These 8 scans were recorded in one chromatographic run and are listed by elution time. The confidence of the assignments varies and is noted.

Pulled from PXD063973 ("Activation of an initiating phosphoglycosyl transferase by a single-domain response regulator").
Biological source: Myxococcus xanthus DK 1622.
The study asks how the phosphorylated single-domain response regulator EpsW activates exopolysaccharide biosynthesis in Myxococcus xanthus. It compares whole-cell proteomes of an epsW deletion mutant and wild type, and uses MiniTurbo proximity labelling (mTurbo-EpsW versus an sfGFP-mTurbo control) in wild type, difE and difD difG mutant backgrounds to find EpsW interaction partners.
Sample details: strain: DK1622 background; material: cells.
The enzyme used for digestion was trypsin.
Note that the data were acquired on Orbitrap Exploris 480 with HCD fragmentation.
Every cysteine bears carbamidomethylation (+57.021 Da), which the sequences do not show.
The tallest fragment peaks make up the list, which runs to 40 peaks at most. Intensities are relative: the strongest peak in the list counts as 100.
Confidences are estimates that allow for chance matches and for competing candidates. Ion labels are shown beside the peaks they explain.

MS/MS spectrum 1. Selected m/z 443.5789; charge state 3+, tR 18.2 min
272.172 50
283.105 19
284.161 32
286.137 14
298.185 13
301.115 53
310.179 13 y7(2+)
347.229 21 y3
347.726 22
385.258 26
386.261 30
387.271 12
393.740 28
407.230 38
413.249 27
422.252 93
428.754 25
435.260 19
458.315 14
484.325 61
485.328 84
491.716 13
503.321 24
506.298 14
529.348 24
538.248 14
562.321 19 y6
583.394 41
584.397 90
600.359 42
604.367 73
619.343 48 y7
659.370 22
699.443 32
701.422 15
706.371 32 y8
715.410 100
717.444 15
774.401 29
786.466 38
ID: LKYAFSGGSAISK
P(correct): 0.90
Error: +1.0 ppm | Cleavages seen: 4 of 12 | Observed mass: 1327.715 Da | Order not fixed by the main ion series: L1-F5, G8-A10, I11-K13

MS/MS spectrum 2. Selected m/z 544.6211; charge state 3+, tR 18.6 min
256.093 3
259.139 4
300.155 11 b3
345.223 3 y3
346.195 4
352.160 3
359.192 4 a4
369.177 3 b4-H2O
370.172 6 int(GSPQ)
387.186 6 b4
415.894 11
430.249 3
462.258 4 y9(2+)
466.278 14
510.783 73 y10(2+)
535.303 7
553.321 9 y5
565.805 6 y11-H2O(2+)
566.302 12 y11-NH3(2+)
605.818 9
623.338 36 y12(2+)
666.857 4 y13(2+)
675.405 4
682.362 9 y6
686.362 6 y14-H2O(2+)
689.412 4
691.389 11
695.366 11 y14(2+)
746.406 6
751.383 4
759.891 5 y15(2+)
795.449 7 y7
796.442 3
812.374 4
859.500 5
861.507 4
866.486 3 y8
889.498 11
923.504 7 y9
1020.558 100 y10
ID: LEGSPQPGALEHAVAR
P(correct): 0.99
Error: -0.8 ppm | Cleavages seen: 11 of 15 | Observed mass: 1630.841 Da | Order not fixed by the main ion series: P5-Q6, H12-A13, V14-R16

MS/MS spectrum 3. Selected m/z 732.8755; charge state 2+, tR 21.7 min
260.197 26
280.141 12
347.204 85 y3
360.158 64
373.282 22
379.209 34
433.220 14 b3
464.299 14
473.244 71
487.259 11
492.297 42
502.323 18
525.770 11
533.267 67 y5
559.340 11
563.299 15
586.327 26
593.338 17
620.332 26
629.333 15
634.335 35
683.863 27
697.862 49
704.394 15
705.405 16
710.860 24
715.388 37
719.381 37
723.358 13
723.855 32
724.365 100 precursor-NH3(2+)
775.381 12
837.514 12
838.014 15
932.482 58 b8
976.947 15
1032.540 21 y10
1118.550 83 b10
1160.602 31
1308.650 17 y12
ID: RFEGLTLDADTAR
P(correct): 0.90
Error: -0.3 ppm | Cleavages seen: 4 of 12 | Observed mass: 1463.736 Da | Order not fixed by the main ion series: F2-E3, G4-D8, A9-D10, T11-R13

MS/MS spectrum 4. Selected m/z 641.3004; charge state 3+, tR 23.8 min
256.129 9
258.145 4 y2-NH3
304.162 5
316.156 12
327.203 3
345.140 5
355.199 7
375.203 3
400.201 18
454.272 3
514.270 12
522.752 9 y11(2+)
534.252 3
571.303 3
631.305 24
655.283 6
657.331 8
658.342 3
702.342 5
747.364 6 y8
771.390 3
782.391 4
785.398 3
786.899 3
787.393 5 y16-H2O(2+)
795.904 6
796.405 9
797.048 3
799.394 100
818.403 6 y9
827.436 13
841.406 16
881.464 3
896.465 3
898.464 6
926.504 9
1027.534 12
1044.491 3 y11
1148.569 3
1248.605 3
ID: LGCFGLTEPEAGSDAAAQK
P(correct): 0.60
Observed mass: 1920.879 Da
Another precursor seems to contribute: GLSQEAYLKAEIDDKVPAPTEER (4+), giving 304.162 -> y2; 534.252 -> y4; 631.305 -> y5; 702.342 -> y6; 799.394 -> y7; 898.464 -> y8

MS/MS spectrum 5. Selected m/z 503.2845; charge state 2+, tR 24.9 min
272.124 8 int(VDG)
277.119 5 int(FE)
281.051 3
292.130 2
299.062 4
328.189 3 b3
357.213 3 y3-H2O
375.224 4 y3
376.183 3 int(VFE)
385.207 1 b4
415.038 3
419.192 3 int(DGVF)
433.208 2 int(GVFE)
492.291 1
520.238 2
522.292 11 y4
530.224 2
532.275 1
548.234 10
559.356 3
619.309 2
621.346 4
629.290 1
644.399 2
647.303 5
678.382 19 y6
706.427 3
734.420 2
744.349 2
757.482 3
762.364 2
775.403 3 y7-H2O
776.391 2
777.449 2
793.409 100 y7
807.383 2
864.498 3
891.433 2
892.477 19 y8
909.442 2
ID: LVDGVFEVK
P(correct): 0.99
Error: +0.2 ppm | Cleavages seen: 6 of 8 | Observed mass: 1004.554 Da | Order not fixed by the main ion series: E7-K9

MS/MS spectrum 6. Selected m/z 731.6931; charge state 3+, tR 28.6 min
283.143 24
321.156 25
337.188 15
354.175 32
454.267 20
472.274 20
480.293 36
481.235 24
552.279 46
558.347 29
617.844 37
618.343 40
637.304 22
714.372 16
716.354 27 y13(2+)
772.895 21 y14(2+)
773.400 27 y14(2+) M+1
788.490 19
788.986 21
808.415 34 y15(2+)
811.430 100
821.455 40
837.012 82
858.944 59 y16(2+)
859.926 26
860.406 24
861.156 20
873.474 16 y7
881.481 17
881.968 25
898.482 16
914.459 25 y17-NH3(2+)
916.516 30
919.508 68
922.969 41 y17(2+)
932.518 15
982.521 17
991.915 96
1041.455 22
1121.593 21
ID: GAGYQTALAETAADAQRELEK
P(correct): 0.90
Error: -6.1 ppm | Cleavages seen: 6 of 20 | Observed mass: 2192.057 Da | Order not fixed by the main ion series: G1-Y4, A9-D14, A15-K21

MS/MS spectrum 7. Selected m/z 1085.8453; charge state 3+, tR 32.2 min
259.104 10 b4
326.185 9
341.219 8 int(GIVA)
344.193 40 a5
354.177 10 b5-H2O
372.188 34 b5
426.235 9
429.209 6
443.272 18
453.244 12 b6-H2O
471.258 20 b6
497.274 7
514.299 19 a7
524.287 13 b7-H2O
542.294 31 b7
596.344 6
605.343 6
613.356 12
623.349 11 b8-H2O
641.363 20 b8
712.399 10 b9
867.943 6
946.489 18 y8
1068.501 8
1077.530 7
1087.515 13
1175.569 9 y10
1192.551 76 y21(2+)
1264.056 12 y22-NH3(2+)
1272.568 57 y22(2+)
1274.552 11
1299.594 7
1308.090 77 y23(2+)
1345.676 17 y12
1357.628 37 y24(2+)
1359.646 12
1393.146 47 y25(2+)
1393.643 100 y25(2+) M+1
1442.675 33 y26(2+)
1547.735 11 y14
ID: GGSGIVAVACPFCSTMLSDAVNDTGREENIK
P(correct): 0.90
Error: +4.1 ppm | Cleavages seen: 11 of 30 | Observed mass: 3254.514 Da | Order not fixed by the main ion series: G1-G4, P11-L17, S18-D19, A20-V21, N22-D23, T24-K31

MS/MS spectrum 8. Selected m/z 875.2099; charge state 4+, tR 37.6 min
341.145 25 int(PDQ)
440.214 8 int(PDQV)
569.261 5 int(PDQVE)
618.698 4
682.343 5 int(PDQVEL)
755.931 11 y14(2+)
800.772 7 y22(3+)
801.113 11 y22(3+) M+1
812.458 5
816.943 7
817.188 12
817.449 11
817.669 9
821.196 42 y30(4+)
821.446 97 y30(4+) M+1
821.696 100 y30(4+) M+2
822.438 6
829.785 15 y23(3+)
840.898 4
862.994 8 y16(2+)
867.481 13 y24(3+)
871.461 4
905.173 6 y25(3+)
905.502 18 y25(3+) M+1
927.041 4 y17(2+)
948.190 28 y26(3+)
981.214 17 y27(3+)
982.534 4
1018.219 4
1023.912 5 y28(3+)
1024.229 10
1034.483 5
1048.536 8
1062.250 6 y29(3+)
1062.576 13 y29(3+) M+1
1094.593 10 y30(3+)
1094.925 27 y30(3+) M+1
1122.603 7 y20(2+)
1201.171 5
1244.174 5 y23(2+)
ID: SEPDQVELLSGVFEDKTLGTPIAAIVRNTNQR
P(correct): 0.45
Lower-ranked matches: SEPDQVEILSGVFEDKTLGTPIAAIVRNTNQR (confidence 0.45)
Mass alone cannot separate the I and L versions.
Observed mass: 3496.810 Da